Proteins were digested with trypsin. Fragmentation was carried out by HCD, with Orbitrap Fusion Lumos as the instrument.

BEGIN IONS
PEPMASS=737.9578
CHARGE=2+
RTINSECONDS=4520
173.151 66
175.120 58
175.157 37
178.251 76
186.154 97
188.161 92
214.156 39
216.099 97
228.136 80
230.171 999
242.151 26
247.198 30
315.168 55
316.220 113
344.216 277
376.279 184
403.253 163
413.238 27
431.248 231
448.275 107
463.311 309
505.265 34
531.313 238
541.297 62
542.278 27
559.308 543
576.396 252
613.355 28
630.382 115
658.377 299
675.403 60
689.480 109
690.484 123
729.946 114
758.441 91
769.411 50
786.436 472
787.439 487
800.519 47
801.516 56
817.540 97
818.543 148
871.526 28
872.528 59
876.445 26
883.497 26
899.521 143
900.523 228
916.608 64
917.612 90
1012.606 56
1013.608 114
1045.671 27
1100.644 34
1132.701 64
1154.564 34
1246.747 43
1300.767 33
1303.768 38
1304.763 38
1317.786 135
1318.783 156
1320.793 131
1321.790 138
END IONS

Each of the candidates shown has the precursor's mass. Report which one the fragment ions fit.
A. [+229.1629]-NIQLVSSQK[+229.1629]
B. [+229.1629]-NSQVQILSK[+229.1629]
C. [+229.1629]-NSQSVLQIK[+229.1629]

B, peptide [+229.1629]-NSQVQILSK[+229.1629]. Number of matched b and y ions: 2 for A, 13 for B and 5 for C.

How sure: confident
Fragment matches: 214.156 [QI-CO internal] | 216.099 [SQ internal] | 228.136 [QV internal] | 230.171 [cleaved tag] | 242.151 [QI internal] | 315.168 [SQV internal] | 316.220 [a_1] | 344.216 [b_1] | 376.279 [y_1] | 403.253 [a_2] | 413.238 [b_2-H2O] | 431.248 [b_2] | 463.311 [y_2] | 531.313 [a_3] | 541.297 [b_3-H2O] | 542.278 [b_3-NH3] | 559.308 [b_3] | 576.396 [y_3] | 630.382 [a_4] | 658.377 [b_4] | 689.480 [y_4] | 758.441 [a_5] | 769.411 [b_5-NH3] | 786.436 [b_5] | 800.519 [y_5-NH3] | 817.540 [y_5] | 871.526 [a_6] | 899.521 [b_6] | 916.608 [y_6] | 1012.606 [b_7]